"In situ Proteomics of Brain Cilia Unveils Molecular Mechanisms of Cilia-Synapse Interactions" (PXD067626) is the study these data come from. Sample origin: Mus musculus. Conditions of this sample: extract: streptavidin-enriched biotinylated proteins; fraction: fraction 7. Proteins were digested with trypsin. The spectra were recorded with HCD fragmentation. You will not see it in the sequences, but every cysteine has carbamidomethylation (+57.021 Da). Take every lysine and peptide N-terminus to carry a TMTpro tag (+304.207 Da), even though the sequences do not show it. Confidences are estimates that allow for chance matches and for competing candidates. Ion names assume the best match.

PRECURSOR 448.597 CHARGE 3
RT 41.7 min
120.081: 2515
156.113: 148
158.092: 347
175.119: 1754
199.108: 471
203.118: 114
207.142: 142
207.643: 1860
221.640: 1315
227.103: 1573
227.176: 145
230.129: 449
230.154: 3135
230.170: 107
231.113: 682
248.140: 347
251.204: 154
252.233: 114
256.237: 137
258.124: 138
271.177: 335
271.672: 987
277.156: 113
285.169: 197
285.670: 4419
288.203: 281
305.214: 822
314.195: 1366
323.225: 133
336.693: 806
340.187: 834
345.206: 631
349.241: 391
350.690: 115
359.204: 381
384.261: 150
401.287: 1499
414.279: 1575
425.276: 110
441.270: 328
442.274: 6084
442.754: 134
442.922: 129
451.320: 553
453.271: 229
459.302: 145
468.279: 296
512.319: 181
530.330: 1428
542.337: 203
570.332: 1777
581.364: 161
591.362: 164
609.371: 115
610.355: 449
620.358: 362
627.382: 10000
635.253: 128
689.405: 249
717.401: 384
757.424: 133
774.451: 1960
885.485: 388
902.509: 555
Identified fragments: [(175.119, "y1"), (288.203, "y2"), (401.287, "y3"), (530.330, "y4"), (627.382, "y5"), (314.195, "y5++"), (774.451, "y6"), (902.509, "y7"), (442.274, "b1"), (221.640, "b1++"), (570.332, "b2"), (285.670, "b2++"), (717.401, "b3"), (359.204, "b3++"), (158.092, "y1-NH3"), (271.177, "y2-NH3"), (384.261, "y3-NH3"), (512.319, "y4-H2O"), (609.371, "y5-H2O"), (610.355, "y5-NH3"), (757.424, "y6-NH3"), (885.485, "y7-NH3"), (442.754, "y7-H2O++"), (277.156, "b2-NH3++"), (350.690, "b3-NH3++"), (414.279, "a1"), (542.337, "a2"), (689.405, "a3"), (442.922, "p-NH3+++"), (199.108, "internal PE-CO"), (227.103, "internal PE"), (227.176, "internal IL"), (340.187, "internal PEI"), (453.271, "internal PEIL"), (120.081, "imm. F"), (305.214, "cleaved tag")]
Proposed sequence: HQFPEILR, probability 0.99
Mods: only the fixed ones | Elemental formula: C56[13C]7H99N15[15N]2O15 | Protein: Melanoma-associated antigen E1 (Magee1, Q6PCZ4) | Neutral mass: 1342.769 Da | Order not fixed by the main ion series: none